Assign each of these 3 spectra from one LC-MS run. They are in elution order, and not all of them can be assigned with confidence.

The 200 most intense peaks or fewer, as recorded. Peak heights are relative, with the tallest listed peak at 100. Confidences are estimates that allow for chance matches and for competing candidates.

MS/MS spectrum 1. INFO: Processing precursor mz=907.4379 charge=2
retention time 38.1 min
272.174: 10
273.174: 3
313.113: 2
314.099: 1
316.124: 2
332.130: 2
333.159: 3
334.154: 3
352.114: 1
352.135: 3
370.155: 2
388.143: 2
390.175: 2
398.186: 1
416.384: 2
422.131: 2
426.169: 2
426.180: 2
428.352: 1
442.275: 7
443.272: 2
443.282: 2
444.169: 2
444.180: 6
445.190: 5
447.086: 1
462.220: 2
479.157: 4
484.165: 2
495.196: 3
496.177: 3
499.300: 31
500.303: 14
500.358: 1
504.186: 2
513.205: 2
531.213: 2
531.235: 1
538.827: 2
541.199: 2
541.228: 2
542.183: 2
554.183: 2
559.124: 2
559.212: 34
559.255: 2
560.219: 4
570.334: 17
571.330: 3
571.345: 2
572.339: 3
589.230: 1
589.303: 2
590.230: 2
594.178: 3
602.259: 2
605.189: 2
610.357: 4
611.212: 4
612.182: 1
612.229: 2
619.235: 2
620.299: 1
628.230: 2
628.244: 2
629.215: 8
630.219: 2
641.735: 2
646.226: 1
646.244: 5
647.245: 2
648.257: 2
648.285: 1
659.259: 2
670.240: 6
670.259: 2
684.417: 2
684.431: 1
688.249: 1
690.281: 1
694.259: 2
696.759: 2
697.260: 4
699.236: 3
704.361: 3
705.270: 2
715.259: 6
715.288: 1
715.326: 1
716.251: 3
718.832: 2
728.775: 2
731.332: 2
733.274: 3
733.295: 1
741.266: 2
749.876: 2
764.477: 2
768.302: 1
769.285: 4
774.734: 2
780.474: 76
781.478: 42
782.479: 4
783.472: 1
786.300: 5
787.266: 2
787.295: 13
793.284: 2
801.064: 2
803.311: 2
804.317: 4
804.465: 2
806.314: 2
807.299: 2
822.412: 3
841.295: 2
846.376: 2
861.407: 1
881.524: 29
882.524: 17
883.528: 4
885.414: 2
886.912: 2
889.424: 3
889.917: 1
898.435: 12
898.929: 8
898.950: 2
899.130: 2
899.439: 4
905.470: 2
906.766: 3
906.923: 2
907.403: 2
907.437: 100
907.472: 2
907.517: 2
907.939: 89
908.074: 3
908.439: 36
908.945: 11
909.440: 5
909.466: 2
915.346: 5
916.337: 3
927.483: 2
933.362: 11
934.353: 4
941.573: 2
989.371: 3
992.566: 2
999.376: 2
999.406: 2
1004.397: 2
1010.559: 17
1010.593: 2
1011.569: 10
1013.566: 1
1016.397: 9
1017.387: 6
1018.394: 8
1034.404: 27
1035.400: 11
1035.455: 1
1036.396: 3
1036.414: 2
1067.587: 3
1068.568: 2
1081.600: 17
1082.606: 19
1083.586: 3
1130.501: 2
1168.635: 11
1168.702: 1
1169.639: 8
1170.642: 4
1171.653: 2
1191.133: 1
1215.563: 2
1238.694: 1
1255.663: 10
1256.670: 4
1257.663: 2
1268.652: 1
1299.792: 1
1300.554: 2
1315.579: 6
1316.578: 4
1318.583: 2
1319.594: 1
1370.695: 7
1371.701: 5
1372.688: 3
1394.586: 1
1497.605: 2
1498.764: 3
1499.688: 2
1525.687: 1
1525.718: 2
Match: (+57.02)-GGGSQDSSAETPLAGGLPR
Confidence: toss-up, 55%
Not ruled out: n/a
Precursor neutral mass: 1812.861 Da
Fragment matches: 272.174 (y2), 442.275 (y4), 499.300 (y5), 570.334 (y6), 780.474 (y8), 881.524 (y9), 1010.559 (y10), 1081.600 (y11), 1168.635 (y12), 1255.663 (y13), 1370.695 (y14), 1498.764 (y15), 749.876 (y15^2), 316.124 (b4), 444.180 (b5), 559.212 (b6), 646.244 (b7), 733.274 (b8), 804.317 (b9), 933.362 (b10), 1034.404 (b11), 1315.579 (b14), 992.566 (y10-H2O), 426.169 (b5-H2O), 541.199 (b6-H2O), 542.183 (b6-NH3), 628.230 (b7-H2O), 629.215 (b7-NH3), 715.259 (b8-H2O), 716.251 (b8-NH3), 786.300 (b9-H2O), 787.295 (b9-NH3), 915.346 (b10-H2O), 916.337 (b10-NH3), 1016.397 (b11-H2O), 1017.387 (b11-NH3), 1525.687 (b17-NH3), 531.213 (a6), 898.435 (precursor-H2O^2), 907.437 (precursor^2), 273.174 (y2 13C), 443.282 (y4 13C), 500.303 (y5 13C), 560.219 (b6 13C), 630.219 (b7-NH3 13C), 647.245 (b7 13C), 781.478 (y8 13C), 782.479 (y8 13C2), 882.524 (y9 13C), 883.528 (y9 13C2), 898.929 (precursor-H2O^2 13C), 907.939 (precursor^2 13C), 908.439 (precursor^2 13C2), 908.945 (precursor^2 13C3), 1011.569 (y10 13C), 1035.400 (b11 13C), 1036.396 (b11 13C2), 1082.606 (y11 13C), 1169.639 (y12 13C), 1170.642 (y12 13C2), 1171.653 (y12 13C3), 1256.670 (y13 13C), 1257.663 (y13 13C2), 1316.578 (b14 13C), 1371.701 (y14 13C)

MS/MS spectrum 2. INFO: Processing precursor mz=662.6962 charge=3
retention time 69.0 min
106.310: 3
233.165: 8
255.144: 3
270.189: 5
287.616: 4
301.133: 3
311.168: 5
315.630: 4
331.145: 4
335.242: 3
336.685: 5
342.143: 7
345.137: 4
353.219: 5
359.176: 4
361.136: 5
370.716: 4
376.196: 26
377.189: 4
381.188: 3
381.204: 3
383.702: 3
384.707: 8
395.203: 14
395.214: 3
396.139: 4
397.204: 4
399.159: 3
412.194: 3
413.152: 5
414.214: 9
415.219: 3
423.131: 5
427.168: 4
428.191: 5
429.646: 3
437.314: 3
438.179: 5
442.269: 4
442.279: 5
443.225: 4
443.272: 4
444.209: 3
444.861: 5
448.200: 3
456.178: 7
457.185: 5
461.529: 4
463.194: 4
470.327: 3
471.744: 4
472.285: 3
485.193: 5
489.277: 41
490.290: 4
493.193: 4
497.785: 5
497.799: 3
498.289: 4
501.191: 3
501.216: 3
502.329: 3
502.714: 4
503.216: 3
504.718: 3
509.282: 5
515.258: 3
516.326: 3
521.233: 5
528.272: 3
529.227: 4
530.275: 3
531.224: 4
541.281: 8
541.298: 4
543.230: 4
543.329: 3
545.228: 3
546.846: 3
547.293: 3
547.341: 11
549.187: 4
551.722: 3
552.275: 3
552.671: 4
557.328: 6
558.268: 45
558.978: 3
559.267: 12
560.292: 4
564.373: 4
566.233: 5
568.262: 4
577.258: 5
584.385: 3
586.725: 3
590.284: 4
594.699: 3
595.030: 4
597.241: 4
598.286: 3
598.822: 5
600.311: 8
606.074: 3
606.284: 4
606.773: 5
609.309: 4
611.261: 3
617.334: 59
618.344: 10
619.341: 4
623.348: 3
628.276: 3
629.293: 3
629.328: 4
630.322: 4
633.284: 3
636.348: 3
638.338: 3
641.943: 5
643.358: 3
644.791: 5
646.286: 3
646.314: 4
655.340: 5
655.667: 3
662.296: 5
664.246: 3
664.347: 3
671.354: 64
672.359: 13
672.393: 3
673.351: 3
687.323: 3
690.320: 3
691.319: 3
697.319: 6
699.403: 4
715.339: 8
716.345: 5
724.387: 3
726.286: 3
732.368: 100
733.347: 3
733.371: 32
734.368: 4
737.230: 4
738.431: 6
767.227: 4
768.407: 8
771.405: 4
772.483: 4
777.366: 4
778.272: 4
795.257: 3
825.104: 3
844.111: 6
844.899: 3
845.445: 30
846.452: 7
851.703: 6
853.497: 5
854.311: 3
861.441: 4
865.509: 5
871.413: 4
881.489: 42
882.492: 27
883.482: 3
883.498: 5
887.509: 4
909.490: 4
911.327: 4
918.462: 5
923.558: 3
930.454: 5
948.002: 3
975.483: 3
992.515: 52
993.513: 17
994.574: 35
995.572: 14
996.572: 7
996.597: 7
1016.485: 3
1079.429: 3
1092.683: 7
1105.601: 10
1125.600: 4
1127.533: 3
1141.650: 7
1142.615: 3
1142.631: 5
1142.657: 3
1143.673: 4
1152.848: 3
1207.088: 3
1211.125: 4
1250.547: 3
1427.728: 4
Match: (+57.02)-TVHYLPILFIDQLSNR
Confidence: toss-up, 45%
Not ruled out: TVH(+57.02)YLPILFIDQLSNR (long shot, 25%)
Precursor neutral mass: 1985.067 Da
Fragment matches for the first candidate: 376.196 (y3), 489.277 (y4), 617.334 (y5), 732.368 (y6), 845.445 (y7), 992.515 (y8), 1105.601 (y9), 395.203 (b3), 558.268 (b4), 671.354 (b5), 768.407 (b6), 384.707 (b6^2), 881.489 (b7), 994.574 (b8), 497.785 (b8^2), 1141.650 (b9), 600.311 (y5-NH3), 715.339 (y6-NH3), 414.214 (y7-H2O^2), 975.483 (y8-NH3), 377.189 (b3-H2O), 530.275 (a4), 643.358 (a5), 853.497 (a7), 437.314 (internal-LPIL), 443.225 (internal-QLSN), 444.209 (internal-DQLS), 584.385 (internal-PILFI), 498.289 (b8^2 13C), 559.267 (b4 13C), 672.359 (b5 13C), 716.345 (y6-NH3 13C), 733.371 (y6 13C), 734.368 (y6 13C2), 846.452 (y7 13C), 882.492 (b7 13C), 883.498 (b7 13C2), 993.513 (y8 13C), 995.572 (b8 13C), 996.572 (b8 13C2), 1142.657 (b9 13C)

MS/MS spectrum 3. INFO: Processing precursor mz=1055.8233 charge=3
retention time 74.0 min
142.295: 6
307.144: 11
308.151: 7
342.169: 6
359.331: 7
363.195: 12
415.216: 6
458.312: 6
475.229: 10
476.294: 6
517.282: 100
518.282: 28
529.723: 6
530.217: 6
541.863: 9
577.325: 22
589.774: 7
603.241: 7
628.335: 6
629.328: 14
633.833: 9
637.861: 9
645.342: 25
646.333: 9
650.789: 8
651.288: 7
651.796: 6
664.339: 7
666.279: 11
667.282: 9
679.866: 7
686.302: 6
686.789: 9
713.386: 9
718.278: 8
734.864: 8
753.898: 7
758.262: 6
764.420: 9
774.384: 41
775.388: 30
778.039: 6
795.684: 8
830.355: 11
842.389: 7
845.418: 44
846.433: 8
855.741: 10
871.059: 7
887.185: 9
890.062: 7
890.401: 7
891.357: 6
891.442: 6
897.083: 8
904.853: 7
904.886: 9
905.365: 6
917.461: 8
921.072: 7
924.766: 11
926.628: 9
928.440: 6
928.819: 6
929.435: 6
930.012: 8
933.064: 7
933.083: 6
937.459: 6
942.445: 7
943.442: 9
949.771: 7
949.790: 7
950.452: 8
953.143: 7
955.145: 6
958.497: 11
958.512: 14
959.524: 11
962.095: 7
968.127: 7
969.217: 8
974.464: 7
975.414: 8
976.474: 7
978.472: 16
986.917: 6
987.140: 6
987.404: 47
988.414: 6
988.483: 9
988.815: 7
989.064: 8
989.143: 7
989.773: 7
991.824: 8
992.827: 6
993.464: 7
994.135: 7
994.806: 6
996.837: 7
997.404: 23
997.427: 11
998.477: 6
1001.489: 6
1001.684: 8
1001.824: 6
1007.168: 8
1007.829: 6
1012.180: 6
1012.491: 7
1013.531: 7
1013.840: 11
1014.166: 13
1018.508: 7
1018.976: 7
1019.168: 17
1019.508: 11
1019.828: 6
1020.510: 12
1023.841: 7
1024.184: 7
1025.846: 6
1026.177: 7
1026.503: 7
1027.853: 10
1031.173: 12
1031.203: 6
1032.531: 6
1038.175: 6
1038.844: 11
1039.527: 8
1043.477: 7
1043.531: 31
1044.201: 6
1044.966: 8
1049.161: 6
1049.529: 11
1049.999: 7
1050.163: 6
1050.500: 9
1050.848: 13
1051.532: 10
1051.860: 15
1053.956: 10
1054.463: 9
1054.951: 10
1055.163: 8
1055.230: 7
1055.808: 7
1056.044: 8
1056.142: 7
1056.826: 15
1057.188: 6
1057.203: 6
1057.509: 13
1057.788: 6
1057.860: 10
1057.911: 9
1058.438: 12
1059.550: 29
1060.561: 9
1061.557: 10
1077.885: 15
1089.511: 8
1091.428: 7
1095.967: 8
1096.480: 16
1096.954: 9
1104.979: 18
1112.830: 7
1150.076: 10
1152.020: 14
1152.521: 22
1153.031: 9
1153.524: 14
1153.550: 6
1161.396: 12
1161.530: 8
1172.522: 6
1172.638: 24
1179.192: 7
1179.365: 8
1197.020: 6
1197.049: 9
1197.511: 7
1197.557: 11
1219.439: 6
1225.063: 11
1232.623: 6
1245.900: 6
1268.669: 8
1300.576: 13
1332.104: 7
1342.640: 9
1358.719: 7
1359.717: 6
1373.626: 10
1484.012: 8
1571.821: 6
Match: (+57.02)-TQDQDENVALEAC(+57.02)EFWLTLAEQPIC(+57.02)K
Confidence: long shot, 25%
Not ruled out: n/a
Precursor neutral mass: 3164.448 Da
Fragment matches: 307.144 (y2), 517.282 (y4), 645.342 (y5), 774.384 (y6), 845.418 (y7), 958.497 (y8), 1059.550 (y9), 1172.638 (y10), 1358.719 (y11), 679.866 (y11^2), 530.217 (b4), 987.404 (b8), 1058.438 (b9), 1300.576 (b11), 518.282 (y4 13C), 775.388 (y6 13C), 988.414 (b8 13C), 1060.561 (y9 13C), 1061.557 (y9 13C2), 1359.717 (y11 13C)

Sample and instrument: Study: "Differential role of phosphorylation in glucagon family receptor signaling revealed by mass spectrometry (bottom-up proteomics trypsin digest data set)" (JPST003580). The sample was obtained from Homo sapiens. Sample details: strain: FreeStyle 293-F; material: cells; treatment: vehicle (DMSO); time: 10 min. Protein digestion was performed with trypsin.